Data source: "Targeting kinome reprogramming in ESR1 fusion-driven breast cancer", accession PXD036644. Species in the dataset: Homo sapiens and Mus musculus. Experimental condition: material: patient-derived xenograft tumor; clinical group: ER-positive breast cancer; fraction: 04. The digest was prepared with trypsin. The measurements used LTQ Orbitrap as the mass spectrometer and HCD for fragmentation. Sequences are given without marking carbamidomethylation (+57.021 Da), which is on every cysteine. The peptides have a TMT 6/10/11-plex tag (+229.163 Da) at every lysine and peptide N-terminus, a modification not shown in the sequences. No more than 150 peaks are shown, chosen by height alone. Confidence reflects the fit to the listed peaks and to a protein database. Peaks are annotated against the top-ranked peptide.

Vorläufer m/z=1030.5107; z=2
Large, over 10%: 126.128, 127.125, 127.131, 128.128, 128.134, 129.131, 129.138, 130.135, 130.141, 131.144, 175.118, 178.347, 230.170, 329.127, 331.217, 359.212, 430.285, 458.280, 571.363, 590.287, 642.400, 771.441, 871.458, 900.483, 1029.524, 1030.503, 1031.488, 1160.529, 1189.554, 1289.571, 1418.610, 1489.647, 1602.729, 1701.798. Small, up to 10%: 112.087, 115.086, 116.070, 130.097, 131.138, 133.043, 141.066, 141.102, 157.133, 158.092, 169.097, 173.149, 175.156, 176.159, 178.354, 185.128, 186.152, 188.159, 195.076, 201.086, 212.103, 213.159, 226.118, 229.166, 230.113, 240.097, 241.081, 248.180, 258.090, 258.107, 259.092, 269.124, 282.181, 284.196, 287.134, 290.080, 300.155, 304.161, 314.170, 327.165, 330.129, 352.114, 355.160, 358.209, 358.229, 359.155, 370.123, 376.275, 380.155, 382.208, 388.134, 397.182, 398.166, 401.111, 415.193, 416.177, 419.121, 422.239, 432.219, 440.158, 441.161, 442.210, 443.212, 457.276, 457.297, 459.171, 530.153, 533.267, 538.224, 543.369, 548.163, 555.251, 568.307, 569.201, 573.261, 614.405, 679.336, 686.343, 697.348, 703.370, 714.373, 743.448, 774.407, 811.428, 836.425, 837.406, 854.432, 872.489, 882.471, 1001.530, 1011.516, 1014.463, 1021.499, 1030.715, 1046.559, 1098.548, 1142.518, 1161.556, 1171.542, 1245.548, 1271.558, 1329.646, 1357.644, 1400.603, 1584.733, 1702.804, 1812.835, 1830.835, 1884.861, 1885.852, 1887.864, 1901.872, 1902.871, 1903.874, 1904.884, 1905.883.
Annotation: y1 175.12, y2 304.16, y3 432.22, y4 533.27, y5 590.29, y6 703.37, y7 774.41, y8 871.46, y10 1160.53, y11 1289.57, y12 1418.61, y13 1489.65, y14 1602.73, y15 1701.80, b1 359.21, b2 458.28, b3 571.36, b4 642.40, b5 771.44, b6 900.48, b8 1189.55, b10 1357.64, y1-17 158.09, y2-17 287.13, y3-17 415.19, y5-17 573.26, y6-17 686.34, y8-17 854.43, y9-17 1014.46, y10-18 1142.52, y11-18 1271.56, y12-18 1400.60, y14-18 1584.73, b6-18 882.47, b7-18 1011.52, b8-18 1171.54, a1 331.22, a2 430.29, a3 543.37, a4 614.41, a5 743.45, a6 872.49, a8 1161.56, a10 1329.65, p-18^2 1021.50, p^2 1030.50, internal PA-28 141.10, internal LA-28 157.13, internal PA 169.10, internal LA 185.13, internal AE 201.09, internal TQ-18 212.10, internal VL 213.16, internal TQ 230.11, internal QE-18 240.10, internal EE-18 241.08, internal CP 258.09, internal QE 258.11, internal EE 259.09, internal PAL 282.18, internal VLA 284.20, internal EC 290.08, internal LAE 314.17, internal CPA 329.13, internal AEE 330.13, internal TQE 359.16, internal EEE-18 370.12, internal EEE 388.13, internal EEC-18 401.11, internal GTQE 416.18, internal EEC 419.12, internal CPAL 442.21, internal LAEE 443.21, internal AEEE 459.17, internal EEEC 548.16, internal PALGTQ 568.31, imm. R-17 112.09, imm. C(cam) 133.04, tag ion 230.17, tag reporter 126.13, tag reporter 127.13, tag reporter 127.13, tag reporter 128.13, tag reporter 128.13, tag reporter 129.13, tag reporter 129.14, tag reporter 130.14, tag reporter 130.14, tag reporter 131.14, tag reporter 131.14, y15 13C 1702.80
Call: EVLAEEECPALGTQER
Certainty: 0.99
Mods: only the fixed ones; Monoisotopic mass: 2059.0095 Da; Mass error: -1.3 ppm; Bonds covered: 14 of 15; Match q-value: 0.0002; Protein's organism: Homo sapiens